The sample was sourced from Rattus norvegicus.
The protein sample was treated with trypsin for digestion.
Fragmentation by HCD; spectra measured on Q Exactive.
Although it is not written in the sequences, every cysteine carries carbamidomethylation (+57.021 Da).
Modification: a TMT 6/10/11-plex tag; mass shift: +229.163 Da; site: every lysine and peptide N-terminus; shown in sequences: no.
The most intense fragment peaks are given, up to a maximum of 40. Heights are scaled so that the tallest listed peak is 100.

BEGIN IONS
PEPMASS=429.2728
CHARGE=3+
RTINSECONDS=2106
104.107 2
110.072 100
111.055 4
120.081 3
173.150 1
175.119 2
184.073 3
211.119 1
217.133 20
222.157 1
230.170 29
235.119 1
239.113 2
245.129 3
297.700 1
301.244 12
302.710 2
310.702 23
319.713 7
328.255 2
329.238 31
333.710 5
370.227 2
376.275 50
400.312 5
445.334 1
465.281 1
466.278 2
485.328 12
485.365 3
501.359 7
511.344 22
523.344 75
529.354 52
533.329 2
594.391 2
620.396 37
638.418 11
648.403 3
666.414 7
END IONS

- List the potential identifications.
  VVTHPFK 0.95

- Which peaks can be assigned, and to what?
  110.072 imm(H) | 120.081 imm(F) | 211.119 int. TH-CO | 217.133 int. PF-CO | 230.170 intact tag | 235.119 int. HP | 239.113 int. TH | 245.129 int. PF | 301.244 a1+ | 310.702 y3++ | 329.238 b1+ | 333.710 b4++ | 376.275 y1+ | 400.312 a2+ | 501.359 a3+ | 511.344 b3-H2O+ | 523.344 y2+ | 529.354 b3+ | 620.396 y3+ | 638.418 a4+ | 648.403 b4-H2O+ | 666.414 b4+

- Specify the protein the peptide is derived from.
  NADPH oxidase 2 (Cybb, A0A9K3Y6N7), residues 300 to 306.